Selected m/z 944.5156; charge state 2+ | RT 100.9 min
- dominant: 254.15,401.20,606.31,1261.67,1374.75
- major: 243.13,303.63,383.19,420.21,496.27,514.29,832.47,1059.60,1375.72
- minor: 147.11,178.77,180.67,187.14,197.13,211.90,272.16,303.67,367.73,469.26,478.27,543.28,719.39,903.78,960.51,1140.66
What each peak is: y1 +K (147.11) | y4 +TGD (420.21) | y5 +K[+58.0055] (606.31) | y6 +I (719.39) | y7 +L (832.47) | y9 +VQ (1059.60) | y11 +SD (1261.67) | y12 +L (1374.75) | b3 +GTI (272.16) | b4 +E (401.20) | b5 +I (514.29) | b3-H2O (254.15) | b4-H2O (383.19) | b5-H2O (496.27) | int. IE (243.13)
ID: GTIEILSDVQLIK[+58.0055]TGDK [75%]
Neutral mass: 1887.017 Da

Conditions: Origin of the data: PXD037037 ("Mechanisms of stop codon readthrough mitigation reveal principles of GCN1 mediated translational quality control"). The study's record names Caenorhabditis elegans and Homo sapiens. Proteolytic enzyme: trypsin. Mass spectrometer: Q Exactive HF. Fragmentation method: HCD.